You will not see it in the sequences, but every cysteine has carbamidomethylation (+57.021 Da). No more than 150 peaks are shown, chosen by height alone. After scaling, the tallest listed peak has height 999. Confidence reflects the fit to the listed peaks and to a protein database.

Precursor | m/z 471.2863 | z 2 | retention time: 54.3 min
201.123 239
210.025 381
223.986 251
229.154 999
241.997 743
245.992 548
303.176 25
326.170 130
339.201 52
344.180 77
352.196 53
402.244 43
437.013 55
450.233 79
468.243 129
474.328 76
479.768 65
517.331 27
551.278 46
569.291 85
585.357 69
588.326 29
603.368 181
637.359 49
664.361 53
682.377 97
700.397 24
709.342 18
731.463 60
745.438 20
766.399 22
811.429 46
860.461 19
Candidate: LN[-17.0265]KETLLK [75%]; alternatively something else [25%]
Labelled peaks: y(4)-NH3++ (229.154) | ETL-H2O internal (326.170) | b(3) (339.201) | ETL internal (344.180) | b(4)-H2O (450.233) | b(4) (468.243) | y(4) (474.328) | b(5)-H2O (551.278) | b(5) (569.291) | y(5)-H2O (585.357) | y(5) (603.368) | b(6)-H2O (664.361) | b(6) (682.377) | y(6) (731.463)

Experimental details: Sample species: Salmo salar. The sample: material: blood plasma. Digested with trypsin. Run on Q Exactive.